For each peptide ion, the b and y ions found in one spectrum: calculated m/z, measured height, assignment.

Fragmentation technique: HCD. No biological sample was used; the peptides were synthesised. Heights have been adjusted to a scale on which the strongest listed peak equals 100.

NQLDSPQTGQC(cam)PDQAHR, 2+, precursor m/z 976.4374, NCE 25
175.119 (36) [y1]
243.109 (91) [b2]
312.178 (36) [y2]
356.193 (36) [b3]
383.215 (18) [y3]
471.220 (45) [b4]
511.274 (36) [y4]
558.252 (45) [b5]
697.815 (45) [y12 2+]
723.353 (64) [y6]
741.331 (100) [y13 2+]
783.363 (18) [b7]
798.845 (27) [y14 2+]
855.387 (64) [y15 2+]
883.384 (45) [y7]
1011.443 (9) [y8]
1068.464 (45) [y9]
1069.491 (36) [b10]
1169.512 (36) [y10]
1229.521 (18) [b11]
1297.570 (9) [y11]
1394.623 (91) [y12]
1441.601 (18) [b13]
1481.655 (36) [y13]
1596.682 (27) [y14]

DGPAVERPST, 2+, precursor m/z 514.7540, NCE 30
120.066 (34) [y1]
173.056 (3) [b2]
270.108 (24) [b3]
304.150 (9) [y3]
341.146 (21) [b4]
428.730 (100) [y8 2+]
440.214 (9) [b5]
457.241 (5) [y9 2+]
460.251 (14) [y4]
569.257 (1) [b6]
589.294 (79) [y5]
688.362 (65) [y6]
725.358 (5) [b7]
759.400 (38) [y7]
856.452 (7) [y8]

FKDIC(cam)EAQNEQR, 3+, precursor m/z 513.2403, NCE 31
175.119 (17) [y1]
273.635 (2) [y4 2+]
276.171 (12) [b2]
303.178 (39) [y2]
332.660 (8) [b5 2+]
373.183 (5) [y6 2+]
391.198 (15) [b3]
397.181 (17) [b6 2+]
432.220 (28) [y3]
432.700 (6) [b7 2+]
504.282 (18) [b4]
517.720 (3) [y8 2+]
546.263 (100) [y4]
618.272 (1) [b10 2+]
664.312 (12) [b5]
674.322 (58) [y5]
695.823 (3) [y11 2+]
745.359 (22) [y6]
793.355 (21) [b6]
864.392 (10) [b7]
874.401 (7) [y7]
992.451 (2) [b8]
1034.432 (1) [y8]

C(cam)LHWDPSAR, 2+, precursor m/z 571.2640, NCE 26
175.119 (5) [y1]
274.122 (6) [b2]
411.181 (36) [b3]
430.241 (100) [y4]
434.707 (95) [y7 2+]
491.249 (7) [y8 2+]
545.268 (16) [y5]
597.260 (6) [b4]
712.287 (52) [b5]
731.347 (46) [y6]
868.406 (25) [y7]

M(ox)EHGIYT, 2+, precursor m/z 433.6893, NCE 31
120.066 (100) [y1]
283.129 (24) [y2]
414.144 (20) [b3]
471.166 (83) [b4]
584.250 (86) [b5]
747.313 (11) [b6]

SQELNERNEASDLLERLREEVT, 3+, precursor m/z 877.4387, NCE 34
120.066 (8) [y1]
216.098 (44) [b2]
219.134 (4) [y2]
345.140 (28) [b3]
451.756 (21) [y7 2+]
458.225 (4) [b4]
516.278 (1) [y8 2+]
550.752 (3) [b9 2+]
572.267 (1) [b5]
586.271 (2) [b10 2+]
629.362 (100) [y10 2+]
633.320 (4) [y5]
686.875 (2) [y11 2+]
687.300 (7) [b12 2+]
701.310 (1) [b6]
730.391 (3) [y12 2+]
743.842 (1) [b13 2+]
746.404 (6) [y6]
765.910 (16) [y13 2+]
830.431 (2) [y14 2+]
887.453 (11) [y15 2+]
942.956 (4) [b16 2+]
965.503 (2) [y16 2+]
971.454 (2) [b8]
1100.497 (7) [b9]
1373.593 (34) [b12]
1486.677 (2) [b13]
1728.803 (2) [b15]

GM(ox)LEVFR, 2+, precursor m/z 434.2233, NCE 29
175.119 (10) [y1]
205.064 (35) [b2]
318.148 (4) [b3]
322.187 (11) [y2]
405.713 (2) [y6 2+]
421.256 (27) [y3]
550.298 (44) [y4]
663.382 (100) [y5]

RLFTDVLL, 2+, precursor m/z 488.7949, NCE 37
132.102 (12) [y1]
245.186 (6) [y2]
417.261 (1) [b3]
633.336 (100) [b5]
732.404 (32) [b6]
845.488 (7) [b7]

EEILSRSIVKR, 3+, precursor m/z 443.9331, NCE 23
175.119 (3) [y1]
201.645 (2) [y3 2+]
259.092 (13) [b2]
303.214 (3) [y2]
372.177 (2) [b3]
379.753 (5) [y6 2+]
402.282 (16) [y3]
423.269 (73) [y7 2+]
479.811 (100) [y8 2+]
515.366 (2) [y4]
536.353 (84) [y9 2+]
600.875 (10) [y10 2+]
602.398 (3) [y5]

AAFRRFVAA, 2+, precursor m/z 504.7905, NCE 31
143.081 (9) [b2]
161.092 (23) [y2]
260.160 (3) [y3]
301.680 (11) [b5 2+]
375.214 (4) [b6 2+]
424.748 (6) [b7 2+]
433.753 (6) [y7 2+]
460.267 (15) [b8 2+]
469.272 (100) [y8 2+]
602.352 (3) [b5]

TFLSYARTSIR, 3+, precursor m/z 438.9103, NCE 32
175.119 (10) [y1]
249.123 (8) [b2]
352.214 (1) [y6 2+]
375.235 (1) [y3]
433.746 (4) [y7 2+]
476.283 (3) [y4]
477.262 (35) [y8 2+]
533.804 (100) [y9 2+]
607.338 (18) [y10 2+]